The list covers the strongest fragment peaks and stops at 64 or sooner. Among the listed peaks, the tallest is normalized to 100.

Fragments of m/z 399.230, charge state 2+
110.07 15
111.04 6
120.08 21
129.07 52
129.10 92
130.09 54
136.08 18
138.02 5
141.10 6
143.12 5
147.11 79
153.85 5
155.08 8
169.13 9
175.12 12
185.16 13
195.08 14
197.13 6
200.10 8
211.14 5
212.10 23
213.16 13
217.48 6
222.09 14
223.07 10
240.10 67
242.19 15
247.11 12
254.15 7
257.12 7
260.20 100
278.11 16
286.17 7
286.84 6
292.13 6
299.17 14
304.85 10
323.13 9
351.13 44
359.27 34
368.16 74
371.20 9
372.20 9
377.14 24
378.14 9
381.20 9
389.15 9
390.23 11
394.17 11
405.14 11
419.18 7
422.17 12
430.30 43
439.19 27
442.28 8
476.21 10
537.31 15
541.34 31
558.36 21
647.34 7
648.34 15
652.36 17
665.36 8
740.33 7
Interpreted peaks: 147.11 y1 +K; 260.20 y2 +L; 359.27 y3 +V; 430.30 y4 +A; 558.36 y5 +Q; 240.10 b2 +(pyro)-QQ; 368.16 b3 +Q; 439.19 b4 +A; 129.10 y1-H2O; 130.09 y1-NH3; 242.19 y2-H2O; 541.34 y5-NH3; 222.09 b2-H2O; 223.07 b2-NH3; 351.13 b3-NH3; 422.17 b4-NH3; 212.10 a2; 390.23 precursor-H2O^2+; 185.16 int(VL-CO); 200.10 int(QA); 213.16 int(VL); 257.12 int(QQ); 299.17 int(QAV)
Matches:
#1 (pyro)-QQQAVLK (very high)
Modifications: cyclisation to pyroglutamate on the N-terminus
Chemical formula: C35H60N10O11
Calculated monoisotopic mass: 796.4443 Da
Share of listed intensity explained: 64%
Backbone bonds with an ion: 5 of 6
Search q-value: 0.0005
Observed mass: 796.445 Da

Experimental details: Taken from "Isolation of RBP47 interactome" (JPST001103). The sample was prepared from Arabidopsis thaliana. Sample conditions: material: leaf; extract: anti-GFP immunoprecipitate, on-bead tryptic digest. Cleavage enzyme: trypsin. Instrument for these spectra: LTQ Orbitrap.